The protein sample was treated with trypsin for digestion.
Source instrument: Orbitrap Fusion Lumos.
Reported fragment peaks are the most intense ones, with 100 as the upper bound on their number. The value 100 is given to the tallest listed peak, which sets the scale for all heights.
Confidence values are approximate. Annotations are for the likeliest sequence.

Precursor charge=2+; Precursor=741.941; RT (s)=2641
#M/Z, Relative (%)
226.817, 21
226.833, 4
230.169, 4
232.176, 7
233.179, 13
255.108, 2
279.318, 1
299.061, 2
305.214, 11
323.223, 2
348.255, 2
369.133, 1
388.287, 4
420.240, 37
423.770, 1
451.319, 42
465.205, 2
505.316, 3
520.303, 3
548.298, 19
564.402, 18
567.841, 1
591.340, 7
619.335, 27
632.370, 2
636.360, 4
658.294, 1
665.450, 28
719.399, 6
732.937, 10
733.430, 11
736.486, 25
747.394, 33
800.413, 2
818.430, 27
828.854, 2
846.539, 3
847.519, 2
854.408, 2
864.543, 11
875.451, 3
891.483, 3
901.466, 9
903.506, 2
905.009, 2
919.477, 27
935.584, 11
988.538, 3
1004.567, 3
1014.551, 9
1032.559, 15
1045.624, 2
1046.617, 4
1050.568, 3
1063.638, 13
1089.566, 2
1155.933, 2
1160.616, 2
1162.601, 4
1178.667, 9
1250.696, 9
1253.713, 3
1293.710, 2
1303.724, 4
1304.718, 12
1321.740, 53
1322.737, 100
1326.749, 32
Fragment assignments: 305.214 tag ion | 420.240 b1 | 423.770 y5-H2O++ | 451.319 y1 | 520.303 a2 | 548.298 b2 | 564.402 y2 | 591.340 a3 | 619.335 b3 | 665.450 y3 | 719.399 a4 | 732.937 precursor-H2O++ | 733.430 precursor-NH3++ | 736.486 y4 | 747.394 b4 | 800.413 b5-H2O | 818.430 b5 | 846.539 y5-H2O | 847.519 y5-NH3 | 864.543 y5 | 891.483 a6 | 901.466 b6-H2O | 919.477 b6 | 935.584 y6 | 1004.567 a7 | 1014.551 b7-H2O | 1032.559 b7 | 1045.624 y7-H2O | 1046.617 y7-NH3 | 1063.638 y7
Call: [+304.2071]-DQAQATLK[+304.2071] (secure)
Modified residues: a TMTpro tag on the N-terminus and a TMTpro tag on K8
Precursor neutral mass: 1481.867 Da